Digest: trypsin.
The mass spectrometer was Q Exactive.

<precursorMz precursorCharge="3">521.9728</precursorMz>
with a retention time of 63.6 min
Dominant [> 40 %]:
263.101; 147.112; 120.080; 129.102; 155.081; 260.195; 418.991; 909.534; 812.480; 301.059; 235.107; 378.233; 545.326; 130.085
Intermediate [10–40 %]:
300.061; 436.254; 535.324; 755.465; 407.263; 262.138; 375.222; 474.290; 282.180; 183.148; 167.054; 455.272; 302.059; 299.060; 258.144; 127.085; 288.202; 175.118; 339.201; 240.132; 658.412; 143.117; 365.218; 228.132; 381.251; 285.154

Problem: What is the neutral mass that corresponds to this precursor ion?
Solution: Multiplying (m/z − 1.00728) by 3 gives a neutral mass of 1562.897 Da.

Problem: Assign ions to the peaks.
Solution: 147.112 (y1 +K); 262.138 (y2 +D); 375.222 (y3 +L); 474.290 (y4 +V); 545.326 (y5 +A); 658.412 (y6 +L); 755.465 (y7 +P); 378.233 (y7++); 812.480 (y8 +G); 909.534 (y9 +P); 455.272 (y9++); 258.144 (b2 +EK); 129.102 (y1-H2O); 130.085 (y1-NH3); 240.132 (b2-H2O); 339.201 (b3-H2O); 282.180 (internal PLA); 285.154 (internal VQG); 365.218 (internal IPGP); 381.251 (internal PLAV); 436.254 (internal PGPLA); 535.324 (internal PGPLAV)

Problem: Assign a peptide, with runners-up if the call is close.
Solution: EKVQGIPGPLAVLDK (prob. 99%)

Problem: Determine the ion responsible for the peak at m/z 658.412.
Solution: The ion observed at m/z 658.412 is y6. It represents the last 6 residues (LAVLDK), charge 1+.